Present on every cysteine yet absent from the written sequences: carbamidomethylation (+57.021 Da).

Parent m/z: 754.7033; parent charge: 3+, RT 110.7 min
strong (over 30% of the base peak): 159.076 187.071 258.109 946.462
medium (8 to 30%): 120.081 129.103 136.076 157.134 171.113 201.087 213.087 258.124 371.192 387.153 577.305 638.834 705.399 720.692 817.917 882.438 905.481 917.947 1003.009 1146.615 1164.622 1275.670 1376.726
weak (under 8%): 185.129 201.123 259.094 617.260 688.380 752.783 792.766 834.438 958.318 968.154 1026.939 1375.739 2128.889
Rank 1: DAALGAEEMVEQLAEKKMGLE (firm, 99%)
Mods: none | Chemical formula: C95H160N24O35S2 | Monoisotopic mass: 2261.0919 Da | Explained intensity: 72% | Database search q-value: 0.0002 | Species: Trichoplusia ni | Observed mass: 2261.088 Da | Residues the ladder does not order: D1-A2, E8-V10, Q12-L13, K17-E21
Labelled peaks: y5 = 577.305; y6 = 705.399; y7 = 834.438; y8 = 905.481; y10 = 1146.615; y11 = 1275.670; y14++ = 817.917; y15++ = 882.438; y16++ = 917.947; y17++ = 946.462; y18++ = 1003.009; b2 = 187.071; b3 = 258.109; b4 = 371.192; y6-NH3 = 688.380; a2 = 159.076; internal AL-CO = 157.134; internal LG = 171.113; internal AL = 185.129; internal AE = 201.087; internal EE = 259.094; internal GAEE = 387.153

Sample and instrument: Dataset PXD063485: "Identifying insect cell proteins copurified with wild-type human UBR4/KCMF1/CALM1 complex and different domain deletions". The sample comes from Trichoplusia ni. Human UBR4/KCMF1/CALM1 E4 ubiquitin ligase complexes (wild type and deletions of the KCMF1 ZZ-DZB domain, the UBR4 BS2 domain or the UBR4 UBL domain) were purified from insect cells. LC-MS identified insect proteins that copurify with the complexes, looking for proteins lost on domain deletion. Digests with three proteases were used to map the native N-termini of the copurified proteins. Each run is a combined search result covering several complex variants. Sample details: strain: High Five cells; material: purified recombinant human UBR4/KCMF1/CALM1 complex with copurified insect proteins; extract: HisTrap affinity and size-exclusion purification. Cleavage enzyme: Asp-N. Acquisition: HCD on Orbitrap Exploris 480.